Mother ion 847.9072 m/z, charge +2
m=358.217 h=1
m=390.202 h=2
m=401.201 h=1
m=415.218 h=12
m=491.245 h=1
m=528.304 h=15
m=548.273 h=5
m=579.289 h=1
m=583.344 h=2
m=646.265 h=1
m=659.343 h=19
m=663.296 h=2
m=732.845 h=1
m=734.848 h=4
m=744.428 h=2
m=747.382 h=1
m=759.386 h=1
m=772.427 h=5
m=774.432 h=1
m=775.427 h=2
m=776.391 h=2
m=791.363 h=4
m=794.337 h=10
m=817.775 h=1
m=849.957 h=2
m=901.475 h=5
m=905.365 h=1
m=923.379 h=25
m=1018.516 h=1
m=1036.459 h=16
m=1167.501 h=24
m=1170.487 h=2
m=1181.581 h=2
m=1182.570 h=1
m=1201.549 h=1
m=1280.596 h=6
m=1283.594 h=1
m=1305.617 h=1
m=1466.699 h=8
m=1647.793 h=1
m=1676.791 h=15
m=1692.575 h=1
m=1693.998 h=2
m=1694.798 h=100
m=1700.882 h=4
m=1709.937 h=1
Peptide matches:
#1 IDK[+58.0055]LMIEMDGTENK	0.75
Observed mass: 1693.800 Da
Peak identities: y3 = 390.202, y4 = 491.245, y5 = 548.273, y6 = 663.296, y7 = 794.337, y8 = 923.379, y9 = 1036.459, y10 = 1167.501, y11 = 1280.596, y12 = 1466.699, y13 2+ = 791.363, b3 = 415.218, b4 = 528.304, b5 = 659.343, b6 = 772.427, b7 = 901.475, b11 = 1305.617, y6-NH3 = 646.265, y8-H2O = 905.365, precursor = 1694.798, int. LMI = 358.217

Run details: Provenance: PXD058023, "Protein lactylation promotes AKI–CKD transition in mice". Sample from Mus musculus. Sample details: material: kidney. Proteolysis was carried out with trypsin. The mass spectrometer was timsTOF Pro. Peaks come from MaxQuant's processed lists, in which most multiply charged fragments are given as 1+.